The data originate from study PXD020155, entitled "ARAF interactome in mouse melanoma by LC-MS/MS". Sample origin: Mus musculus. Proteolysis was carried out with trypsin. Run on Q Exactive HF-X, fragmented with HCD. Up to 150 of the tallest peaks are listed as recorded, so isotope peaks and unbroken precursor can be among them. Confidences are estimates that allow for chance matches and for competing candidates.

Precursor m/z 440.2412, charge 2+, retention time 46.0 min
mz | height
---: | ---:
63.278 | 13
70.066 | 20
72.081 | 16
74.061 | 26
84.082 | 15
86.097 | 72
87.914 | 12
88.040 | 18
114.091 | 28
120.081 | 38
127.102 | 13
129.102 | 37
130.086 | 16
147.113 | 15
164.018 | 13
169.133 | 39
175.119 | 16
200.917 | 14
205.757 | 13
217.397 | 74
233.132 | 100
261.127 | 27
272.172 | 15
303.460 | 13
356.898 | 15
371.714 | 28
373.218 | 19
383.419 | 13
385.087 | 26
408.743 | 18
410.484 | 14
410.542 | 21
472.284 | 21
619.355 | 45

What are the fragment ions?
175.119 (y1), 272.172 (y2), 373.218 (y3), 472.284 (y4), 619.355 (y5), 261.127 (b2), 233.132 (a2), 70.066 (imm P), 72.081 (imm V), 74.061 (imm T), 86.097 (imm L/I), 120.081 (imm F)

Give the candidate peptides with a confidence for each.
- M[+15.9949]LFVTPR (confidence 99%)

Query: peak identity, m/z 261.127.
The peak at m/z 261.127 is b2: the first 2 residues (ML), charge 1+.

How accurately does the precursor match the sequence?
The m/z should be 440.2415 in theory, so the error is -0.6 ppm.

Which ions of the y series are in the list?
y1, y2, y3, y4 and y5.